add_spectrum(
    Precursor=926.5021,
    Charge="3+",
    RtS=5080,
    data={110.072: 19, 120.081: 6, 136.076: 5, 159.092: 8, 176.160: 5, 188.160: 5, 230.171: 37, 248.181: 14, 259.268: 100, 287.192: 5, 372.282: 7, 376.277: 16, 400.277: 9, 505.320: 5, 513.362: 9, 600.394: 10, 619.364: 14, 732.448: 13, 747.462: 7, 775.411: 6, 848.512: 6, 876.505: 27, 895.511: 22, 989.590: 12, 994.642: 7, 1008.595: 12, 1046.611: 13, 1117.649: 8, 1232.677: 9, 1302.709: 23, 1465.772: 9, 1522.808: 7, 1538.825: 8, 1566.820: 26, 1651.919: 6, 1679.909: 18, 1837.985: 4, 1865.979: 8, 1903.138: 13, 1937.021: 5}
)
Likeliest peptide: [+229.1629]-GILSFELGADGTGGQHLYLNEK[+229.1629] [very high, 99%]
Modifications: a TMT 6/10/11-plex tag on the N-terminus and a TMT 6/10/11-plex tag on K22
Elemental formula: C119[13C]8H199N29[15N]2O38
Calculated mass: 2776.4801 Da
Precursor error: +1.6 ppm
Bonds covered: 16 of 21
Taxon: Bacillus subtilis
Measured neutral mass: 2776.484 Da
Ion assignments:
  230.171 tag ion
  876.505 b6
  895.511 y5
  110.072 imm. H
  376.277 y1
  619.364 y3
  1046.611 b8
  732.448 y4
  1008.595 y6
  989.590 b7
  600.394 b4
  400.277 b2
  513.362 b3
  1232.677 b10
  1865.979 b17-NH3
  1117.649 b9
  747.462 b5
  372.282 a2
  848.512 a6
  120.081 imm. F
  505.320 y2
  136.076 imm. Y
  287.192 b1

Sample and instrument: The sample analysed here came from Bacillus subtilis PY79. Conditions of this sample: strain: PY79; material: mature spores; extract: high pH reversed-phase peptide fraction; fraction: 5. Digest: trypsin. The peptides were measured on Orbitrap Fusion.